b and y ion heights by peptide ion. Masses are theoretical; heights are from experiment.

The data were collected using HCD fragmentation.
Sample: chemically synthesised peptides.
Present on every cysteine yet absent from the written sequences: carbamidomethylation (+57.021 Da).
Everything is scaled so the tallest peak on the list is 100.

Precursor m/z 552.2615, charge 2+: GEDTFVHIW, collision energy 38
187.071 100 b2
205.097 25 y1
302.098 18 b3
318.181 23 y2
403.146 8 b4
455.240 53 y3
554.309 15 y4
701.377 8 y5
786.342 3 b7
802.425 5 y6
899.426 3 b8
917.452 5 y7

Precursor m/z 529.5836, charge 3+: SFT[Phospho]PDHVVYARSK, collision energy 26
147.113 2 y1
234.145 2 y2
235.108 32 b2
312.677 3 y5^2
362.211 6 y6^2
383.134 8 b6^2
390.246 2 y3
411.745 5 y7^2
416.122 17 b3
432.668 10 b7^2
461.283 7 y4
480.275 43 y8^2
482.202 4 b8^2
537.788 10 y9^2
586.315 100 y10^2
624.346 48 y5
676.822 49 y11^2
723.415 38 y6
750.356 6 y12^2
765.260 10 b6
822.483 6 y7
864.329 5 b7
959.542 6 y8
963.397 3 b8

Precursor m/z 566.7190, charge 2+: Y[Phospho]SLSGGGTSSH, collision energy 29
156.077 9 y1
243.109 6 y2
330.141 6 y3
331.069 22 b2
401.688 5 y9^2
431.188 3 y4
444.153 4 b3
488.210 7 y5
531.185 8 b4
545.231 16 y6
602.253 63 y7
689.285 100 y8
802.369 22 y9
889.401 6 y10

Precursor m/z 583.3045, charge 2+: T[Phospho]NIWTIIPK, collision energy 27
147.113 5 y1
244.166 73 y2
296.064 1 b2
357.250 12 y3
409.148 5 b3
435.776 3 y7^2
470.334 6 y4
492.797 1 y8^2
571.381 27 y5
757.461 100 y6
870.545 18 y7
984.588 12 y8

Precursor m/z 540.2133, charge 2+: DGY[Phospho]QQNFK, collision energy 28
147.113 70 y1
173.056 29 b2
294.181 73 y2
408.224 77 y3
416.085 61 b3
454.189 7 y6^2
482.700 27 y7^2
536.283 77 y4
544.144 18 b4
664.341 100 y5
672.203 12 b5
786.245 8 b6
907.371 59 y6
933.314 11 b7
964.392 8 y7

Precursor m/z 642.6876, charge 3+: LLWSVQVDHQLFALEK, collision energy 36
147.113 100 y1
227.175 70 b2
276.155 74 y2
389.239 51 y3
460.277 45 y4
493.277 11 y8^2
600.325 15 y10^2
607.345 39 y5
664.354 11 y11^2
713.888 37 y12^2
720.429 38 y6
757.404 63 y13^2
848.488 20 y7
850.444 22 y14^2
985.547 15 y8
1100.573 46 y9
1199.642 41 y10

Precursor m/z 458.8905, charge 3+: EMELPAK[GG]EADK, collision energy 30
147.113 10 y1
261.090 5 b2
262.140 7 y2
333.177 8 y3
352.682 3 y5^2
388.201 2 y6^2
390.133 4 b3
436.727 100 y7^2
462.219 12 y4
493.269 6 y8^2
503.217 1 b4
704.357 13 y5
775.394 13 y6
872.447 16 y7

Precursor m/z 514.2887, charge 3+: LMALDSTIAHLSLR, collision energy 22
245.132 16 b2
316.169 5 b3
429.253 1 b4
488.319 1 y4
499.293 4 y9^2
556.807 14 y10^2
613.349 16 y11^2
625.378 2 y5
648.867 100 y12^2
696.415 3 y6
714.387 16 y13^2

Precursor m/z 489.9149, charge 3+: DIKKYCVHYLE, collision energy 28
148.060 63 y1
229.118 6 b2
261.145 26 y2
424.208 2 y3
522.768 100 b8^2
556.266 3 y8^2
561.267 2 y4
604.300 95 b9^2
620.313 22 y9^2
660.335 1 y5
660.842 21 b10^2
983.429 1 y7
1044.530 1 b8

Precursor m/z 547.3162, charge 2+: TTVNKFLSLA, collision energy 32
203.103 83 b2
203.139 51 y2
290.171 14 y3
302.171 4 b3
402.734 3 b7^2
416.214 12 b4
446.250 6 b8^2
544.309 13 b5
550.324 4 y5
678.419 19 y6
691.377 35 b6
792.461 46 y7
804.461 27 b7
891.493 100 b8
992.578 6 y9

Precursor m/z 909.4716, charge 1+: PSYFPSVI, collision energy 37
132.102 4 y1
185.092 100 b2
231.170 15 y2
318.202 3 y3
348.155 57 b3
415.255 19 y4
495.224 7 b4
562.324 2 y5
592.277 2 b5

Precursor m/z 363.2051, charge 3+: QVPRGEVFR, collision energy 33
175.119 30 y1
211.132 1 y3^2
228.134 1 b2
322.187 14 y2
382.214 9 y6^2
421.256 10 y3
430.741 100 y7^2
480.275 4 y8^2
550.298 2 y4
607.320 18 y5